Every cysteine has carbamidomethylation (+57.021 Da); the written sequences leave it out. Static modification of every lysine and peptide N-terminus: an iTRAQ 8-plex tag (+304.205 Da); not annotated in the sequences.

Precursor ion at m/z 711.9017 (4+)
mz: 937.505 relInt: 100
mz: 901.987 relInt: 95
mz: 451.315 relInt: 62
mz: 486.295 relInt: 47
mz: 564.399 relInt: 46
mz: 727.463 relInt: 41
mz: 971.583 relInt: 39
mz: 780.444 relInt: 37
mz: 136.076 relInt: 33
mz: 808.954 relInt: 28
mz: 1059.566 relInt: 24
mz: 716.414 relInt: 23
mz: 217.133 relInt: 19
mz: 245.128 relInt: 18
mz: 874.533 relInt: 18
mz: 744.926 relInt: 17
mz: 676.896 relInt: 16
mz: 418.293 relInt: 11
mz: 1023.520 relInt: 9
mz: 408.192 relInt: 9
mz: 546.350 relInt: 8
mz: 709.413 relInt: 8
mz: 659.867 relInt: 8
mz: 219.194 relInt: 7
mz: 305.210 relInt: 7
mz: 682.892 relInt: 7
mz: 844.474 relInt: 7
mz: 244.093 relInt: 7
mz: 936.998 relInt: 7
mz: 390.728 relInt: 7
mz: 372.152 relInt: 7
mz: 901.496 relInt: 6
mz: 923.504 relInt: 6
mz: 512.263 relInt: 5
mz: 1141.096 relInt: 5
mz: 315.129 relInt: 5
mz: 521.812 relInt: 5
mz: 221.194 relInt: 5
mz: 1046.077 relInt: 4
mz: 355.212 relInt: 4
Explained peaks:
136.076: imm(Y)
217.133: int PF-CO
244.093: int GAD
245.128: int PF
305.210: whole tag
315.129: int AGAD
408.192: int PFY
418.293: b1
451.315: y1
486.295: y5^2
521.812: y6^2
546.350: b3
564.399: y2
659.867: b10^2
709.413: b4
716.414: b11^2
727.463: y3
744.926: b12^2
780.444: b5
808.954: b14^2
844.474: b15^2
874.533: y4
901.987: b16^2
937.505: b17^2
971.583: y5
1059.566: b19^2
1141.096: b20^2
Peptide: LGAYAPVRDALGAGADAPFYLK (0.99)
Monoisotopic mass: 2843.5795 Da; Precursor mass error: -0.6 ppm; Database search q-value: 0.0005; Order not shown by the fragments: G2-A3, P6-A10, A13-G14

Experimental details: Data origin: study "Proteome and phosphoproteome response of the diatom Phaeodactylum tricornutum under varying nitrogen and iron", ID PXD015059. The sample under study is from Phaeodactylum tricornutum. Proteins were cut into peptides with trypsin. Instrument = LTQ Orbitrap Velos.